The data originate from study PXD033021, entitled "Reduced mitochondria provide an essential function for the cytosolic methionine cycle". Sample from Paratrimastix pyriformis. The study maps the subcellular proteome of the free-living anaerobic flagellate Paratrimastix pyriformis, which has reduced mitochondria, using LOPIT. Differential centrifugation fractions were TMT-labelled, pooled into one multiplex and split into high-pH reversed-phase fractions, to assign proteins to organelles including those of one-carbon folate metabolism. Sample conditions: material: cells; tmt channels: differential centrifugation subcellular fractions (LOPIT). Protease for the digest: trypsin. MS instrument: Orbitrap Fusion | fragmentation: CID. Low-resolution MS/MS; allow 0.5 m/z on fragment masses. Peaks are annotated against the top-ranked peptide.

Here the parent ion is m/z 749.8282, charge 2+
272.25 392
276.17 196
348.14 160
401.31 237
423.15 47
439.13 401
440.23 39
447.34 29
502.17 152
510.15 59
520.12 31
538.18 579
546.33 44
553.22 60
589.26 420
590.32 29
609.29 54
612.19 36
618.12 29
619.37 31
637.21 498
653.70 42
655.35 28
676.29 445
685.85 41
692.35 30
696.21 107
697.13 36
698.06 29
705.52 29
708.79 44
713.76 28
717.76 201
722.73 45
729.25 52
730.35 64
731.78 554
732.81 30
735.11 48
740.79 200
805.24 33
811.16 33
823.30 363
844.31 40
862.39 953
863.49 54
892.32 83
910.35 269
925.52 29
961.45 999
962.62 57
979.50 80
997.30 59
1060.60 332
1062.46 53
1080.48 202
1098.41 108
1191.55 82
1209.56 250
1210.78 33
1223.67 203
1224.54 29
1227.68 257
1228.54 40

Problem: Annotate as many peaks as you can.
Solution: 272.25 y2 +PR | 401.31 y3 +E | 502.17 y4 +T | 589.26 y5 +S | 676.29 y6 +S | 862.39 y8 +DA | 961.45 y9 +V | 1060.60 y10 +V | 1223.67 y11 +Y | 692.35 y12++ +C[+57.0215] | 276.17 b2 +DC[+57.0215] | 439.13 b3 +Y | 538.18 b4 +V | 637.21 b5 +V | 823.30 b7 +DA | 910.35 b8 +S | 997.30 b9 +S | 1098.41 b10 +T | 729.25 y7-H2O | 730.35 y7-NH3 | 844.31 y8-H2O | 520.12 b4-H2O | 619.37 b5-H2O | 805.24 b7-H2O | 892.32 b8-H2O | 979.50 b9-H2O | 1080.48 b10-H2O | 1209.56 b11-H2O | 510.15 a4 | 609.29 a5 | 740.79 parent-H2O++ | 440.23 b3 iso1 | 590.32 y5 iso1 | 863.49 y8 iso1 | 962.62 y9 iso1 | 1224.54 y11 iso1

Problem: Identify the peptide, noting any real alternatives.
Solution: DC[+57.0215]YVVDASSTEPR (99%)

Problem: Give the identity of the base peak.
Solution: m/z 961.45: y9, the last 9 residues (VDASSTEPR), charge 1+.

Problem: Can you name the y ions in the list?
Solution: y2, y3, y4, y5, y6, y8, y9, y10, y11 and y12.

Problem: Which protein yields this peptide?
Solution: E3 ubiquitin-protein ligase HERC2 (PAPYR_6903, A0ABQ8UH86), residues 3881 to 3893.